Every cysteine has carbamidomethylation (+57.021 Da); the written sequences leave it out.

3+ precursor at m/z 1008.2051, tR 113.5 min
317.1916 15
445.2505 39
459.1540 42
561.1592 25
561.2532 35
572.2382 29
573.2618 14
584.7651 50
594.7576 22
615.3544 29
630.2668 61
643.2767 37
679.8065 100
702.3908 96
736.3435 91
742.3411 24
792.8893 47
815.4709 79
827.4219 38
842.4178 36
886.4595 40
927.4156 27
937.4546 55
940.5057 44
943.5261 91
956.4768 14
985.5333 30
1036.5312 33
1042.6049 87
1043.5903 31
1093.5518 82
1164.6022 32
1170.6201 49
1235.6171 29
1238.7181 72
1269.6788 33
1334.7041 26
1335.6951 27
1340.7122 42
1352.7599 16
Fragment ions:
317.1916 → y3
445.2505 → y4
615.3544 → y6
702.3908 → y7
815.4709 → y8
827.4219 → b8
940.5057 → b9
943.5261 → y9
1042.6049 → y10
1238.7181 → y12
1352.7599 → y13
Assignment: AQNVTLEAILQNATSDNPVVQLSAVQAAR via the M+1 peak
Match confidence: 90%
Competing matches: nothing close
Modifications: none; Chemical formula: C128H217N39O45; Share of listed intensity explained: 34%; Backbone bonds with an ion: 11 of 28; Protein match: Importin subunit alpha-4 (KPNA3, O00505); Location: 68-96; Observed mass: 3021.593 Da (M+1 peak); Order taken from the database: A1-A8, L10-D16, P18-V19, A24-V25, A27-R29

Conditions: Species: Homo sapiens. The sample: strain: NB4; material: cells; medium: RPMI-1640; method: label-free nanoLC-MS/MS, Q Exactive, Top10 HCD. Protein cleavage by trypsin. Fragmentation type: HCD.